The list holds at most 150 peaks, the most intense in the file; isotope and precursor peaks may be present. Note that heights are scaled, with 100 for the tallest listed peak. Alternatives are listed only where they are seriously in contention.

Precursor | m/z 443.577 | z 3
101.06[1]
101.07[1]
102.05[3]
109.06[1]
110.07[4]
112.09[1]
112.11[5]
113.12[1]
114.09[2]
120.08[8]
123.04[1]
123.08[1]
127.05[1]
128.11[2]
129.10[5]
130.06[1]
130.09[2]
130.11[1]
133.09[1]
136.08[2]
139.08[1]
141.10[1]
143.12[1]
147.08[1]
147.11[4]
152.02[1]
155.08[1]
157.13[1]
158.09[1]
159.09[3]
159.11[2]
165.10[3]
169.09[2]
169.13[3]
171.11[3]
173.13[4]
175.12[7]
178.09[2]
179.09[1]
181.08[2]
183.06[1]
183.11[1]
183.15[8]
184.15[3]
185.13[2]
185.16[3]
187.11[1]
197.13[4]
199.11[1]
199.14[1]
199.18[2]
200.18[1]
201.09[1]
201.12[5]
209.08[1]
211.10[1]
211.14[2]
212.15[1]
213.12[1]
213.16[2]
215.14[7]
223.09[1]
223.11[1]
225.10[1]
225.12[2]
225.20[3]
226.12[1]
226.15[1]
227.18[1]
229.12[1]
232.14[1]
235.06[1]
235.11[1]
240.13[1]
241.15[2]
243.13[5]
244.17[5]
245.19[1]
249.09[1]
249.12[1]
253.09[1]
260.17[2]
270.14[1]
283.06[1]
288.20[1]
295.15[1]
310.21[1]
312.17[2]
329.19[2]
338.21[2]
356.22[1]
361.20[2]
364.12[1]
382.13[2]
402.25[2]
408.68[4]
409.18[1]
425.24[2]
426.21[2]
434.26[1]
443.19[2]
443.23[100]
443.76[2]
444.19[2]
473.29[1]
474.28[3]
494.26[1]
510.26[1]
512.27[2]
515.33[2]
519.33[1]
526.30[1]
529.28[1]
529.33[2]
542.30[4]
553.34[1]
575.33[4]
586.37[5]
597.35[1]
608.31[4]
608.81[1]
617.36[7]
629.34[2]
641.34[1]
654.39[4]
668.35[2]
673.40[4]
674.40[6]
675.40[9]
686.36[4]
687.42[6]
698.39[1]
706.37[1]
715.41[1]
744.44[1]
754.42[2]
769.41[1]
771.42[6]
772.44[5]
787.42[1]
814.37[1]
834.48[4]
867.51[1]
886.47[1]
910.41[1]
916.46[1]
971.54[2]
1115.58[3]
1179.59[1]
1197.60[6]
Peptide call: ELISSLGSVGGPGR [0.99]
Elemental formula: C56H97N17O20 | Calculated mass: 1327.7096 Da | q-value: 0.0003 | Order not fixed by the main ion series: E1-L2, S4-L6, V9-G11
Annotated peaks: a1+ at 102.05; imm. R-NH3 at 112.09; y1-NH3+ at 158.09; y3++ at 165.10; y1+ at 175.12; a2+ at 215.14; b2-H2O+ at 225.12; y2+ at 232.14; b2+ at 243.13; y3-NH3+ at 312.17; y3+ at 329.19; b3-H2O+ at 338.21; b3+ at 356.22; b4-H2O+ at 425.24; y5-NH3+ at 426.21; b5-H2O+ at 512.27; y6+ at 542.30; y7+ at 629.34; y8-H2O+ at 668.35; y8+ at 686.36; b8-H2O+ at 769.41; b8+ at 787.42

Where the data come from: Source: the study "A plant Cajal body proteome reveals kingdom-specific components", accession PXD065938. Taxon: Nicotiana benthamiana. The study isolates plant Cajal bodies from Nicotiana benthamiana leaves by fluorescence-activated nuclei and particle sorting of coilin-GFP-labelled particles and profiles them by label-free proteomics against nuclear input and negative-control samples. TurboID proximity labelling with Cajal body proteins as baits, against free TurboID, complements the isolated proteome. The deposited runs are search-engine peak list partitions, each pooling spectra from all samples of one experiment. Conditions of this sample: material: leaf nuclear fractions and isolated Cajal bodies; extract: fluorescence-activated sorted nuclei and particles, crosslink reversed; method: label-free, Orbitrap Exploris 480, top20 HCD; pooled peak list. Peptides were generated by digestion with trypsin. Processing: isotope clusters collapsed and converted to charge 1; other peaks left as measured.